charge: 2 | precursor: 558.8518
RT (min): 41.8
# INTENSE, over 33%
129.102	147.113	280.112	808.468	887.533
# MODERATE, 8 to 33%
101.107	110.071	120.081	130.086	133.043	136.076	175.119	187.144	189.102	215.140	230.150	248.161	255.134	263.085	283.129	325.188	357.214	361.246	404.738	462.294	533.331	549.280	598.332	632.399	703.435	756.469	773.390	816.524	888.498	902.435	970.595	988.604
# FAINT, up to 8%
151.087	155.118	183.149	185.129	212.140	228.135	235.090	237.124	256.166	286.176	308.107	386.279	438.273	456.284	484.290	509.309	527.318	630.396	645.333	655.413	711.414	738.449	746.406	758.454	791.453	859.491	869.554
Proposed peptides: {"KTAIAVATLTK": "99%"}
PTMs: none
Calculated monoisotopic mass: 1115.6914 Da
Error: -2.1 ppm
Intensity explained: 44%
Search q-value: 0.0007
Neutral mass: 1115.689 Da
Residues whose order the peaks leave open: none
Peak identities:
| m/z | ion |
|---|---|
| 101.107 | a1 |
| 129.102 | y1-H2O |
| 130.086 | y1-NH3 |
| 147.113 | y1 |
| 212.140 | b2-H2O |
| 230.150 | b2 |
| 248.161 | y2 |
| 256.166 | internal AIA |
| 286.176 | internal TAI |
| 357.214 | internal TAIA |
| 361.246 | y3 |
| 462.294 | y4 |
| 533.331 | y5 |
| 632.399 | y6 |
| 655.413 | b7 |
| 703.435 | y7 |
| 738.449 | b8-H2O |
| 756.469 | b8 |
| 816.524 | y8 |
| 869.554 | b9 |
| 970.595 | b10 |
| 988.604 | y10 |

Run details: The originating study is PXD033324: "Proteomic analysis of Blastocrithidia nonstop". Proteomic analysis of the trypanosomatid Blastocrithidia nonstop (strain p57), which uses an unusual genetic code, was carried out to confirm that in-frame stop codons are translated. there are no comparison groups. Cell pellets lysed in SDT buffer, FASP digestion with trypsin; nanoLC on C18 (100 min gradient) coupled to an Orbitrap Elite, data-dependent top 10 HCD MS/MS. Experimental condition: organism: Blastocrithidia nonstop; strain: p57; material: cells; extract: tryptic peptides (FASP). Digestion was done with trypsin. Fragmentation: HCD; instrument: LTQ Orbitrap Elite.